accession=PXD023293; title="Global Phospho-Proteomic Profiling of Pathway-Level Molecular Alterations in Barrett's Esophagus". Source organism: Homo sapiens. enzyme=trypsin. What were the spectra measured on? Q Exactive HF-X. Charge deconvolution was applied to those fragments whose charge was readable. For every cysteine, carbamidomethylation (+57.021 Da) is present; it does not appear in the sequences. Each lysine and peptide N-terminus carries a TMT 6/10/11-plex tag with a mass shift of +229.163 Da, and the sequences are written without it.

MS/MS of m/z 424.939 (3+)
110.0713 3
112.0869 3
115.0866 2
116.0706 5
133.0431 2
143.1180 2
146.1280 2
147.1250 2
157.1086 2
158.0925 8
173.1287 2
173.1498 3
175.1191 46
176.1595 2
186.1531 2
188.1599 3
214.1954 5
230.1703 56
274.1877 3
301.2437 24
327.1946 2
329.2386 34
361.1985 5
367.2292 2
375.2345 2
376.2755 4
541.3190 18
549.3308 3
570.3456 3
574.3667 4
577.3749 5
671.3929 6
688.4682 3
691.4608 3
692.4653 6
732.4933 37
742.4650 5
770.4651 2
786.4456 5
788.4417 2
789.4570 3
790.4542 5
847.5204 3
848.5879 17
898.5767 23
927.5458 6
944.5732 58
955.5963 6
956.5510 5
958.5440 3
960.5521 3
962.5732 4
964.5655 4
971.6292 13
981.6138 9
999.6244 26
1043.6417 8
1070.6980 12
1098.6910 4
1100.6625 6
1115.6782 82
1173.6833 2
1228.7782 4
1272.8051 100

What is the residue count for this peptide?
It has 7 residues.

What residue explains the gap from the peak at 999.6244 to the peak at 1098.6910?
With a residue mass of 99.0684, valine (V) matches the gap of 99.0666.

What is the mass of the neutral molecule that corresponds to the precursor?
It is 1271.795 Da, since (m/z − 1.00728) × 3 gives that value.

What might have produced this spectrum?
{"VPDKTVR": "near certain"}

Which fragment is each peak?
{"Imm-R-NH3": 112.0869, "y1-H2O": 157.1086, "y1-NH3": 158.0925, "y1": 175.1191, "cleaved tag": 230.1703, "y2": 274.1877, "a1": 301.2437, "b1": 329.2386, "y3": 375.2345, "b3": 541.3190, "internal PDK": 570.3456, "internal PDKT": 671.3929, "y4": 732.4933, "internal PDKTV": 770.4651, "y5": 847.5204, "b4": 898.5767, "y6-NH3": 927.5458, "y6": 944.5732, "a5": 971.6292, "b5-H2O": 981.6138, "b5": 999.6244, "a6": 1070.6980, "b6": 1098.6910, "precursor": 1272.8051}

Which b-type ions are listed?
b1, b3, b4, b5 and b6.

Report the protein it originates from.
Serotransferrin (TF, P02787), residues 20 to 26.

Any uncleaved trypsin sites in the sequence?
missed=1; after K4.